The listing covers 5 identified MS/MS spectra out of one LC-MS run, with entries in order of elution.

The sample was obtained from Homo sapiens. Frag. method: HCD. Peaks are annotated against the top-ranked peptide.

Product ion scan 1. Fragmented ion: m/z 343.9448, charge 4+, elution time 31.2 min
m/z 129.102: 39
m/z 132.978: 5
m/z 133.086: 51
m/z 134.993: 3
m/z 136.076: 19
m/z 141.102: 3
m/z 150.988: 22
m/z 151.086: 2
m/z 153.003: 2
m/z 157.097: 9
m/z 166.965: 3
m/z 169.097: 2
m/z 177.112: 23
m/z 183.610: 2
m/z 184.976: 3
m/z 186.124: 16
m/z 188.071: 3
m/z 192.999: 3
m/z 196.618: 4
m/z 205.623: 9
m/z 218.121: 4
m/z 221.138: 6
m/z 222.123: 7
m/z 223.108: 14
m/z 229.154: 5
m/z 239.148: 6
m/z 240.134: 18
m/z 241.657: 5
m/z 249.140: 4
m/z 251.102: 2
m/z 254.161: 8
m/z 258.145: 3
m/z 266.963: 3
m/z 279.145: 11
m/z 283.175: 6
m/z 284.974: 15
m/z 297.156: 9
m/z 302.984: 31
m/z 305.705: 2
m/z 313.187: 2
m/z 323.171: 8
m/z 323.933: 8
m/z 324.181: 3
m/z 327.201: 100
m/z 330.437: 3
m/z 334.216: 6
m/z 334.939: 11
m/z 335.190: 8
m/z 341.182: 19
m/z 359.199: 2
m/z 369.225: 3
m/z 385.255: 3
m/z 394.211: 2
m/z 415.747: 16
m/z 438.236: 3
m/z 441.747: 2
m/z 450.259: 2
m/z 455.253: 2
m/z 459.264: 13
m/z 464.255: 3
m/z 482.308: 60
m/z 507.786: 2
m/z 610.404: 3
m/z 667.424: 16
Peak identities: 229.154 = y2, 385.255 = y3, 482.308 = y4, 241.657 = y4(2+), 610.404 = y5, 305.705 = y5(2+), 667.424 = y6, 334.216 = y6(2+), 415.747 = y7(2+), 459.264 = y8(2+), 507.786 = y9(2+), 258.145 = b2, 450.259 = y8-18(2+), 240.134 = b2-18, 341.182 = b3-18, 438.236 = b4-18, 283.175 = GKP internal, 327.201 = KTP internal, 136.076 = imm. Y
Matches:
1. EKTPSYGKPRPL 99%
Error: -0.7 ppm | Intensity explained: 44%

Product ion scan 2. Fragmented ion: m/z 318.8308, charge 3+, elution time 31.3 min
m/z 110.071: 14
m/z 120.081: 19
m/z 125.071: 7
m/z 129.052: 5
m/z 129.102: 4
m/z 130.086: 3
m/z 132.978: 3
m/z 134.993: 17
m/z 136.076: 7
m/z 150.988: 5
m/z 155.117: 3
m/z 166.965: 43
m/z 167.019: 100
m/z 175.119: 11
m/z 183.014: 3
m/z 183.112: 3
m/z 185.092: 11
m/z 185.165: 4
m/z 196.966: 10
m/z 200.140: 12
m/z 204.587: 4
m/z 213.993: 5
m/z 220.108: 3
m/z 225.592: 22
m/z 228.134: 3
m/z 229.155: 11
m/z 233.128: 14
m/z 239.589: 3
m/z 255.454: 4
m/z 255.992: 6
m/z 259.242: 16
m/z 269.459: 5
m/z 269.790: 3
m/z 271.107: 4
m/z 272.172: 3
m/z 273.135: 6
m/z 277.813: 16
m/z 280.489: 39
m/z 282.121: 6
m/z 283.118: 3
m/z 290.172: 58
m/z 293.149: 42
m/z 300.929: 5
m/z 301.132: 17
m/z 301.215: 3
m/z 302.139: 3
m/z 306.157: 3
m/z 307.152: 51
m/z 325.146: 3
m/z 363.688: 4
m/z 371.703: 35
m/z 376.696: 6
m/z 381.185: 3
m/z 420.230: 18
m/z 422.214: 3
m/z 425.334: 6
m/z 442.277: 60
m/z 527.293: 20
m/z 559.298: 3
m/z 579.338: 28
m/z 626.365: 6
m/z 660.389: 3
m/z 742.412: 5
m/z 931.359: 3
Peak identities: 229.155 = y2, 442.277 = y4, 579.338 = y5, 290.172 = y5(2+), 371.703 = y6(2+), 420.230 = y7(2+), 280.489 = y7(3+), 185.092 = a2, 110.071 = imm. H, 136.076 = imm. Y
Matches:
1. DPYHGRPL 99%
Error: -1.4 ppm | Intensity explained: 33%

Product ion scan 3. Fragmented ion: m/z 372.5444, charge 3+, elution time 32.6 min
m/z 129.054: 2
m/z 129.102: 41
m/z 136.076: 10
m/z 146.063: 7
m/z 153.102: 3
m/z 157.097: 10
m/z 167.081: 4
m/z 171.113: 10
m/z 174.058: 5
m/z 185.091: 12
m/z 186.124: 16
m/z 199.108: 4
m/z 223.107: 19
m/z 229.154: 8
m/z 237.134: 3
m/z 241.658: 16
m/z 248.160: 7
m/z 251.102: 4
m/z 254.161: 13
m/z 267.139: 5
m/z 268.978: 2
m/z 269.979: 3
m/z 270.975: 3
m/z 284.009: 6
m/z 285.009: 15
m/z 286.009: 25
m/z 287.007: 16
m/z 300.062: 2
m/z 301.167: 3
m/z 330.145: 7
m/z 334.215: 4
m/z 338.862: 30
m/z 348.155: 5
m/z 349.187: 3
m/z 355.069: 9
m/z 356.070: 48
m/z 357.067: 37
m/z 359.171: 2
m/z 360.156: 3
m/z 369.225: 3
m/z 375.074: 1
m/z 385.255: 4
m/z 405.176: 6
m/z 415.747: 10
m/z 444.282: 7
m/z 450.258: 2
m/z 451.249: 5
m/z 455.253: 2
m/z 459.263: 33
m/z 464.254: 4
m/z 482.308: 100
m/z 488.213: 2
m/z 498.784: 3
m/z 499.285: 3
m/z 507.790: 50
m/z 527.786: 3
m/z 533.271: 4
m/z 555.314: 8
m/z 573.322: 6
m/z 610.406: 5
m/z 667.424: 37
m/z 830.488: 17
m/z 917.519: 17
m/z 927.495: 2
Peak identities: 229.154 = y2, 385.255 = y3, 482.308 = y4, 241.658 = y4(2+), 610.406 = y5, 667.424 = y6, 334.215 = y6(2+), 830.488 = y7, 415.747 = y7(2+), 917.519 = y8, 459.263 = y8(2+), 507.790 = y9(2+), 338.862 = y9(3+), 199.108 = b2, 450.258 = y8-18(2+), 498.784 = y9-18(2+), 488.213 = b5-18, 171.113 = a2, 157.097 = PS-28 internal, 167.081 = PS-18 internal, 185.091 = PS internal, 186.124 = GK internal, 223.107 = SY-28 internal, 251.102 = SY internal, 254.161 = PR internal, 330.145 = PSY-18 internal, 348.155 = PSY internal, 349.187 = YGK internal, 405.176 = PSYG internal, 533.271 = PSYGK internal, 136.076 = imm. Y, 499.285 = y9-18(2+)+i
Matches:
1. TPSYGKPRPL 99%
Error: -1.9 ppm | Intensity explained: 62%

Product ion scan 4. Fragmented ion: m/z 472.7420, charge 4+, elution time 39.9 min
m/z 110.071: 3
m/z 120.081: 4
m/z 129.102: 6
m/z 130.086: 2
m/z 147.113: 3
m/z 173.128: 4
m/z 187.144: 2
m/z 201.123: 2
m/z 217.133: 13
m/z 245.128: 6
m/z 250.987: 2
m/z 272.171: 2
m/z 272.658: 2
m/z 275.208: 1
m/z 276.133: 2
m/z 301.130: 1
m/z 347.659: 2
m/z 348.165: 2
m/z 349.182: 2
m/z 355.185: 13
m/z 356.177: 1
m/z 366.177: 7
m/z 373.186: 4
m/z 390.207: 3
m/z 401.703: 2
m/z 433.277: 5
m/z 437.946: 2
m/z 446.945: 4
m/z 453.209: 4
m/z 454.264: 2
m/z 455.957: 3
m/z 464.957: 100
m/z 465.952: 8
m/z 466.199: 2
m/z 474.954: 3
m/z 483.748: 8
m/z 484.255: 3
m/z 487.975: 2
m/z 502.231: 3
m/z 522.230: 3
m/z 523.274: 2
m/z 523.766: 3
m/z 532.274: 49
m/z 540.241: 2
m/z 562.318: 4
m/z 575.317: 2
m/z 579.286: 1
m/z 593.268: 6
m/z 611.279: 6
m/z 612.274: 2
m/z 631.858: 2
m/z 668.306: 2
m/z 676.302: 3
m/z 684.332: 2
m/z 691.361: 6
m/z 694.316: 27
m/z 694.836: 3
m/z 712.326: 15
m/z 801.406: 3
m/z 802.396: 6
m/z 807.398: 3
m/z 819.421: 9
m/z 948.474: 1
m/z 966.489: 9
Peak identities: 147.113 = y1, 275.208 = y2, 433.277 = y4, 562.318 = y5, 691.361 = y6, 819.421 = y7, 966.489 = y8, 483.748 = y8(2+), 532.274 = y9(2+), 355.185 = y9(3+), 366.177 = b3, 453.209 = b4, 540.241 = b5, 611.279 = b6, 712.326 = b7, 129.102 = y1-18, 130.086 = y1-17, 272.658 = y5-18(2+), 801.406 = y7-18, 802.396 = y7-17, 401.703 = y7-17(2+), 948.474 = y8-18, 523.274 = y9-18(2+), 523.766 = y9-17(2+), 348.165 = b3-18, 522.230 = b5-18, 593.268 = b6-18, 694.316 = b7-18, 347.659 = b7-18(2+), 807.398 = b8-18, 201.123 = a2, 684.332 = a7, 217.133 = PF-28 internal, 245.128 = PF internal, 276.133 = FQ internal, 373.186 = PFQ internal, 502.231 = PFQE internal, 110.071 = imm. H, 120.081 = imm. F
Matches:
1. DLHSSATIPFQEEGTKK 99%
Error: +0.8 ppm | Intensity explained: 61%

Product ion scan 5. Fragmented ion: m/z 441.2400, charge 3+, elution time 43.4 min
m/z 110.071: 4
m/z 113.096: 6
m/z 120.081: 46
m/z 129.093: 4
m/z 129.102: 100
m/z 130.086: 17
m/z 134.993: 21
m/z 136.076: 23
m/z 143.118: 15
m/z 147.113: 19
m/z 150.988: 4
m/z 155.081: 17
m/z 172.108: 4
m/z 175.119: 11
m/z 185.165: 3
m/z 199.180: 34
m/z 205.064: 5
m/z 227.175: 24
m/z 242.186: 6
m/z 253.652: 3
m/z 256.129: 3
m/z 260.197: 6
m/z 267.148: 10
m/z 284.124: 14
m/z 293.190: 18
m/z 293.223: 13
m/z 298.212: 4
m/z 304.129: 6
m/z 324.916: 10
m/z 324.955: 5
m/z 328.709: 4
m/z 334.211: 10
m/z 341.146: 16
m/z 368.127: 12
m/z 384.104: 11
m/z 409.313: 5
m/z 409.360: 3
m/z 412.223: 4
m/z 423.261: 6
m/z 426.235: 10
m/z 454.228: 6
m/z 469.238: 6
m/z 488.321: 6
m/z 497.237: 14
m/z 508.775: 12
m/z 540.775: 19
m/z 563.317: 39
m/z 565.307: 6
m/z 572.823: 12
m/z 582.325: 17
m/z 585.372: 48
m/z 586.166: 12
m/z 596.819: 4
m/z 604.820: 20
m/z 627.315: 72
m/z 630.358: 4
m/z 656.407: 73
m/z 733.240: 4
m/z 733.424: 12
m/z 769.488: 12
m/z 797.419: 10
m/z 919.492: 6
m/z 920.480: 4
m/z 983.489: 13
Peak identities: 147.113 = y1, 260.197 = y2, 423.261 = y3, 627.315 = y5, 797.419 = y7, 983.489 = y9, 540.775 = y10(2+), 604.820 = y11(2+), 242.186 = b2, 582.325 = b6, 129.102 = y1-18, 130.086 = y1-17, 563.317 = y5-64, 733.424 = y7-64, 919.492 = y9-64, 508.775 = y10-64(2+), 572.823 = y11-64(2+), 284.124 = PGE internal, 341.146 = PGEG internal, 368.127 = GM[+15.9949]Y internal, 454.228 = PGEGL internal, 136.076 = imm. Y
Matches:
1. IKPGEGLGM[+15.9949]YIK 90%
Error: -9.8 ppm | Intensity explained: 48%